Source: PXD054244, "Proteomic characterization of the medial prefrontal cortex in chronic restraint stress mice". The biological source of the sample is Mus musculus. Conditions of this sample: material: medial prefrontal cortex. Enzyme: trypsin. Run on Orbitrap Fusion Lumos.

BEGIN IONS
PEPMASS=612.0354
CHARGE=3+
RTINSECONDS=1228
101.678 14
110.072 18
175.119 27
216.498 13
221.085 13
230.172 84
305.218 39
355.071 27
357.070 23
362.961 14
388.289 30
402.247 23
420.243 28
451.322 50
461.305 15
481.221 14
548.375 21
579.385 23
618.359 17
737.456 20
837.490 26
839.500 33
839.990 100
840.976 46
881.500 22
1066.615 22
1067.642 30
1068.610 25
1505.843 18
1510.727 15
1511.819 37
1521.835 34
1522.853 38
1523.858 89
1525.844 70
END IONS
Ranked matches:
- (+304.21)-DK(+304.21)TGSSAQK(+304.21): probable
Molecular formula: C60[13C]21H139N15[15N]6O25
Monoisotopic mass: 1833.0778 Da
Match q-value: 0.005
Measured neutral mass: 1833.084 Da
Identified fragments: [(305.218, "cleaved tag"), (420.243, "b(1)"), (451.322, "y(1)"), (579.385, "y(2)"), (737.456, "y(4)"), (881.500, "y(6)")]